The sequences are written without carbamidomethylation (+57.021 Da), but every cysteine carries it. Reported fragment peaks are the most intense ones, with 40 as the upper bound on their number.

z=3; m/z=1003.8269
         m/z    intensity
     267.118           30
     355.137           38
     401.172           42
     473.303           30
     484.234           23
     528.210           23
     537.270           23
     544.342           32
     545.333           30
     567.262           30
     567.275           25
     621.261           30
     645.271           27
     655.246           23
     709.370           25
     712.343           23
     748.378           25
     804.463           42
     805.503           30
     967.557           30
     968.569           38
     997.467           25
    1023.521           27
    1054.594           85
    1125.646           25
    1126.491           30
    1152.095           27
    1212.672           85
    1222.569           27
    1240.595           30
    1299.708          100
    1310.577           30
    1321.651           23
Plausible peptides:
  GGQSYQSPGTYLVEGDASSASYFLAAAAIK (very likely)
Elemental formula: C134H201N33O46
Theoretical neutral mass: 3008.4403 Da
Bonds covered: 9 of 29
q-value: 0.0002
Source protein: 3-phosphoshikimate 1-carboxyvinyltransferase (aroA, P0A6D4)
Taxon: Escherichia coli
Neutral mass: 3008.459 Da
Order not shown by the fragments: G1-Q6, S7-Y11, L12-A17, Y22-L24, A26-K30
Identified fragments: 473.30 = y5; 544.34 = y6; 621.26 = b6; 967.56 = y9; 1054.59 = y10; 1125.65 = y11; 1126.49 = b11; 1212.67 = y12; 1299.71 = y13

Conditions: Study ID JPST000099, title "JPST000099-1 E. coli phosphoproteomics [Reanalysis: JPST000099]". Sample species: Escherichia coli. Recorded for this sample: extract: phosphopeptide enrichment. enzyme=trypsin. Measurements were performed with TripleTOF 5600 as the instrument.